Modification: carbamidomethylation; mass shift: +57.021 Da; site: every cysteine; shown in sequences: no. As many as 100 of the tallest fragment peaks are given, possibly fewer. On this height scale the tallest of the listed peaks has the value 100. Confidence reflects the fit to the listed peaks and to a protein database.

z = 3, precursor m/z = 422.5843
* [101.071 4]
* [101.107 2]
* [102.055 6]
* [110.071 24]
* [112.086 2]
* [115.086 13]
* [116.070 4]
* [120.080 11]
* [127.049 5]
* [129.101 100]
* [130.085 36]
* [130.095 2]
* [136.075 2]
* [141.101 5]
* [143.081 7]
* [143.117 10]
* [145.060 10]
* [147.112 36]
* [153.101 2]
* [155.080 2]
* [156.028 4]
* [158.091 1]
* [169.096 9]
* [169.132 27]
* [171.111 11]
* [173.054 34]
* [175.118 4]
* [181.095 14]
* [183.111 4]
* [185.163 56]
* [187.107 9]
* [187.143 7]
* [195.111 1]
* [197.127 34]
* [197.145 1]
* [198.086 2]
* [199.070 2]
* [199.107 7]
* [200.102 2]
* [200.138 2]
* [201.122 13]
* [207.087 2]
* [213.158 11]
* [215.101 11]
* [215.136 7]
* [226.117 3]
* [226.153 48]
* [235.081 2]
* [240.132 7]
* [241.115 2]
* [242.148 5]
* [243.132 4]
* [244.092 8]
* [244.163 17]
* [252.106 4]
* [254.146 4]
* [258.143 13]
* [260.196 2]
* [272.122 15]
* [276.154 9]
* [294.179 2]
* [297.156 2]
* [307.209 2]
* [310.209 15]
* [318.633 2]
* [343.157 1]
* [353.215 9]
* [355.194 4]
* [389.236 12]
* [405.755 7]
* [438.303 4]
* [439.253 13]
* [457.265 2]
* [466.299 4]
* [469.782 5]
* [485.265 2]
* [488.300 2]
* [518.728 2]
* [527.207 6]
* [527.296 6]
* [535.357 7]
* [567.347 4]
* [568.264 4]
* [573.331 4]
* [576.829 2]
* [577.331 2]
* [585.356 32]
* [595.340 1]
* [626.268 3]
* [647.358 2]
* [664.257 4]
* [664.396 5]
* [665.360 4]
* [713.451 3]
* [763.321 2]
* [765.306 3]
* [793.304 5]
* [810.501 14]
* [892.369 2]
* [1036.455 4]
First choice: LVDGAPKPVLEK
Certainty: 0.99
Next best: none
Chemical formula: C58H100N14O17
Calculated mass: 1264.7391 Da
Matched intensity: 47%
Cleavages seen: 10 of 11
Source protein: Large ribosomal subunit protein bL12 (rplL, P41102)
Position in protein: 93-104
Measured neutral mass: 1264.731 Da
Peptide ends: one end was not made by the enzyme
Peak assignments: 147.112 (y1 +K), 276.154 (y2 +E), 389.236 (y3 +L), 488.300 (y4 +V), 585.356 (y5 +P), 713.451 (y6 +K), 810.501 (y7 +P), 405.755 (y7++), 469.782 (y9++ +GA), 527.296 (y10++ +D), 576.829 (y11++ +V), 213.158 (b2 +LV), 439.253 (b9++), 129.101 (y1-H2O), 130.085 (y1-NH3), 258.143 (y2-H2O), 567.347 (y5-H2O), 185.163 (a2), 226.117 (GAP internal), 244.092 (DGA internal), 272.122 (VDG internal), 310.209 (PVL internal), 343.157 (VDGA internal), 438.303 (KPVL internal), 535.357 (PKPVL internal), 664.396 (PKPVLE internal), 101.107 (Imm-K), 102.055 (Imm-E), 577.331 (y11++ 13C)

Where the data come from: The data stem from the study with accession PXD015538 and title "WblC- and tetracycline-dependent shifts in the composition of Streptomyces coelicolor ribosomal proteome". The sample is from Streptomyces coelicolor A3(2). YEME cultures treated with 0.25 µg/ml tetracycline for 2 h; 70S ribosomes purified by sucrose gradient, urea denatured, reduced, alkylated, trypsin digested, C18 cleaned; nanoLC C18 100 min gradient, Q Exactive HCD, label-free quantification in MaxQuant. Recorded for this sample: strain: A3(2); material: 70S ribosome fraction; genotype: wblC deletion mutant; treatment: tetracycline; dose: 0.25 µg/ml; time: 2 h. The digest was prepared with trypsin. The peptide ions were fragmented by HCD; the mass spectrometer was Q Exactive.